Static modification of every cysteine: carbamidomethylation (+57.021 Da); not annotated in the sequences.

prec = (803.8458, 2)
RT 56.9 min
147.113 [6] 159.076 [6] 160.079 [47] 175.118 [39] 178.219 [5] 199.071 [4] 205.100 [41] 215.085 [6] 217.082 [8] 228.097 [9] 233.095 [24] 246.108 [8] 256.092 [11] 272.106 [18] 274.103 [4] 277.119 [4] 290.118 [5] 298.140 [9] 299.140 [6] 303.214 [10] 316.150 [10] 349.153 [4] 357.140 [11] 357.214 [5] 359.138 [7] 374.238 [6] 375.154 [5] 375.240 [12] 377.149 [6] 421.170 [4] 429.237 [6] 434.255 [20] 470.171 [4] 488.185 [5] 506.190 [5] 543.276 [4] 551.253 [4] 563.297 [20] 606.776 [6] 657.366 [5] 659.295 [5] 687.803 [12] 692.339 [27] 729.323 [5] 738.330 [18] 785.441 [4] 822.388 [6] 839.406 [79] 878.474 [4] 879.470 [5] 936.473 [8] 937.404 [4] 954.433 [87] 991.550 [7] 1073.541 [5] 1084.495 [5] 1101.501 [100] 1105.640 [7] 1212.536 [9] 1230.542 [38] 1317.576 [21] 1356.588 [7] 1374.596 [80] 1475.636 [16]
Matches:
1) MTGSEFDFEEMKR: 99%
PTMs: none
Monoisotopic mass: 1605.6803 Da
Matched intensity: 81%
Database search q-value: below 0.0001
Protein: Rab GDP dissociation inhibitor beta (GDI2, P50395)
Species: Homo sapiens
Ions assigned: 175.118 y1, 303.214 y2, 434.255 y3, 563.297 y4, 692.339 y5, 839.406 y6, 954.433 y7, 1101.501 y8, 551.253 y8^2, 1230.542 y9, 1317.576 y10, 659.295 y10^2, 1374.596 y11, 687.803 y11^2, 1475.636 y12, 738.330 y12^2, 233.095 b2, 290.118 b3, 377.149 b4, 506.190 b5, 822.388 y6-17, 937.404 y7-17, 1212.536 y9-18, 606.776 y9-18^2, 1356.588 y11-18, 729.323 y12-18^2, 215.085 b2-18, 272.106 b3-18, 359.138 b4-18, 488.185 b5-18, 205.100 a2, 349.153 a4, 159.076 int(TG), 199.071 int(SE-18), 217.082 int(SE), 228.097 int(TGS-18), 246.108 int(TGS), 256.092 int(GSE-18), 274.103 int(GSE), 277.119 int(EF), 421.170 int(GSEF)

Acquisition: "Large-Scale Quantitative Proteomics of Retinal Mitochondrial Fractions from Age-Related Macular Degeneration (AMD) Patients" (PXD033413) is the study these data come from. Organism of origin: Homo sapiens. Experimental condition: material: retinal pigment epithelium, organelle-enriched fraction; clinical group: early AMD (Minnesota Grading System stage 2). The protein sample was treated with trypsin for digestion. MS/MS acquired on Orbitrap Fusion Lumos.